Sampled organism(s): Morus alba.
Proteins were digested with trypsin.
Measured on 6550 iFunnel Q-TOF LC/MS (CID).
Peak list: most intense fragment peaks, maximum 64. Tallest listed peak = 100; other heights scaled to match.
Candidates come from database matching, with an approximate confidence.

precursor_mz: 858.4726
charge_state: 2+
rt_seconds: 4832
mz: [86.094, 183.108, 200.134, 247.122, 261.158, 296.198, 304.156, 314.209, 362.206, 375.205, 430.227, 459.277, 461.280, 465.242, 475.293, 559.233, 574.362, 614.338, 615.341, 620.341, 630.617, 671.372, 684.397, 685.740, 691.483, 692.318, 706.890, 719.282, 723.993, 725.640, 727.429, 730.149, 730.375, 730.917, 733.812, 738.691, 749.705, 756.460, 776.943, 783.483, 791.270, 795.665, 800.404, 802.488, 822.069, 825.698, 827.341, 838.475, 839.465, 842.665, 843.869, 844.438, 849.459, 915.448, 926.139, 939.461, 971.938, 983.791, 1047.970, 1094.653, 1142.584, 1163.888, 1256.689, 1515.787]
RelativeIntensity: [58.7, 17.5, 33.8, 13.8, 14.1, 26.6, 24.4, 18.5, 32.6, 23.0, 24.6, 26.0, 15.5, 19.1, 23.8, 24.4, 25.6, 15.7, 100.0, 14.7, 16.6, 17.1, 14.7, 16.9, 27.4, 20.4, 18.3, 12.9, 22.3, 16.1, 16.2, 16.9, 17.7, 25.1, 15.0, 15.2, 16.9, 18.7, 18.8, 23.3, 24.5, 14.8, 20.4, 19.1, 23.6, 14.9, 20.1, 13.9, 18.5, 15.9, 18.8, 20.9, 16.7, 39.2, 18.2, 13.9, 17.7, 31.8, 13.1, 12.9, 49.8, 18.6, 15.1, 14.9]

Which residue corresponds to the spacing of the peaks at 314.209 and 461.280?
They sit 147.071 apart, and that matches phenylalanine (F) (residue mass 147.068).

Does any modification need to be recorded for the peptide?
The answer is no.

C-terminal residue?
Arginine, written R.

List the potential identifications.
VTLFLNLANDPTIER, almost certain, 99%

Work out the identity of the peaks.
304.16 is y2, 615.34 is y5, 730.38 is y6, 915.45 is y8, 1142.58 is y10, 1515.79 is y13, 314.21 is b3, 461.28 is b4, 574.36 is b5, 296.20 is b3-H2O, 671.37 is b6-NH3, 783.48 is b7-H2O, 849.46 is precursor-H2O(2+), 362.21 is int TLF, 375.21 is int FLN, 475.29 is int TLFL, 86.09 is imm(L/I)

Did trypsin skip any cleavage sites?
Zero.

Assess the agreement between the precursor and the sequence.
The expected m/z is 858.4700, making the error +3.1 ppm.